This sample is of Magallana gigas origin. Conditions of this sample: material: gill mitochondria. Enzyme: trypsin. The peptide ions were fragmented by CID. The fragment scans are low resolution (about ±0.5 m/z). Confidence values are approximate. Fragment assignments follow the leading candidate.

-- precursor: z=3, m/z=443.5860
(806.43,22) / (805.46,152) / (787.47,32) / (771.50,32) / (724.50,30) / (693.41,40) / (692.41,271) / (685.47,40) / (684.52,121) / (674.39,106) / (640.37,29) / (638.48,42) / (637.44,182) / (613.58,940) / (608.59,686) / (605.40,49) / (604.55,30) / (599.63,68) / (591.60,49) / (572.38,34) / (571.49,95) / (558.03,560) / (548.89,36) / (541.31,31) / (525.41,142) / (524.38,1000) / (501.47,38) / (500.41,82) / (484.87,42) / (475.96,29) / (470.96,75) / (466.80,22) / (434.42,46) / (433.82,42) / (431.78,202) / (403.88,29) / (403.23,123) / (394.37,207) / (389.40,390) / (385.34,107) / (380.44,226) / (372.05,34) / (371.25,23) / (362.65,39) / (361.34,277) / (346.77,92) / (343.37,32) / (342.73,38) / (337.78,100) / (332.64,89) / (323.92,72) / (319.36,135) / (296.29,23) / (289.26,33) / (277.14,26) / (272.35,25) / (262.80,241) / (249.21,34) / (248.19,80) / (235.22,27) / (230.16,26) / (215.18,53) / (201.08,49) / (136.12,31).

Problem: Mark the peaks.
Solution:
248.19: y2
361.34: y3
524.38: y4
262.80: y4(2+)
637.44: y5
319.36: y5(2+)
724.50: y6
558.03: y9(2+)
608.59: y10(2+)
215.18: b2
605.40: b5
692.41: b6
346.77: b6(2+)
805.46: b7
403.23: b7(2+)
541.31: b9(2+)
674.39: b6-H2O
337.78: b6-H2O(2+)
787.47: b7-H2O
394.37: b7-H2O(2+)
136.12: imm(Y)
525.41: y4 M+1
638.48: y5 M+1
693.41: b6 M+1
806.43: b7 M+1

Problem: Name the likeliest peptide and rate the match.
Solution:
1. LTKDFSIYLTK (almost certain)

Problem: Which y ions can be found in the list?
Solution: y2, y3, y4, y5, y6, y9 and y10.